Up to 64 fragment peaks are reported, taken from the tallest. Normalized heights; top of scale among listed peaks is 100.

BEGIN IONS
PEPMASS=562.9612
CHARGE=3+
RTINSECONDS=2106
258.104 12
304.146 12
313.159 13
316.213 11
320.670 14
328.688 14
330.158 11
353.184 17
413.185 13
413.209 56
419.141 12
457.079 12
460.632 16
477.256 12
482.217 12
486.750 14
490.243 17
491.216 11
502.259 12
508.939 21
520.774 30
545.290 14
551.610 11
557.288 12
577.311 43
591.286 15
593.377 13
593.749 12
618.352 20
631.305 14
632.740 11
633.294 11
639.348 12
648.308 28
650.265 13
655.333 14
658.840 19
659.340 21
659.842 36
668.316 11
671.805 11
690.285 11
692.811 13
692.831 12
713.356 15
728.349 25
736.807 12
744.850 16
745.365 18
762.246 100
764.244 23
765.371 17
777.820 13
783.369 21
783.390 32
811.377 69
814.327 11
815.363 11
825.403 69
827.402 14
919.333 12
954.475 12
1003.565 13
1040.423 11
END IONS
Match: EQIYLSKPTHWER
Probability: 0.98
Lower-ranked matches: none in contention
Calculated mass: 1685.8526 Da | Bonds covered: 8 of 12 | Source protein: DNA-directed RNA polymerase II subunit RPB2 (POLR2B, P30876) | Protein's organism: Homo sapiens | Specificity: one end was not made by the enzyme | Order not fixed by the main ion series: E1-Q2, T9-H10, W11-R13
Marked peaks:
mz,ion
258.104,b2
353.184,b3-H2O
413.209,y6++
477.256,y7++
490.243,y3
520.774,y8++
557.288,prec-NH3+++
577.311,y9++
658.840,y10++
659.340,y10++ M+1
728.349,y5
825.403,y6

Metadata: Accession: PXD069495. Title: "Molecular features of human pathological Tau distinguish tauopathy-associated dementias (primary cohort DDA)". The sample material stems from Homo sapiens. Experimental condition: material: cerebral cortex; clinical group: chronic traumatic encephalopathy; extract: sarkosyl-insoluble fraction. Proteolysis: trypsin. Spectra from timsTOF Pro.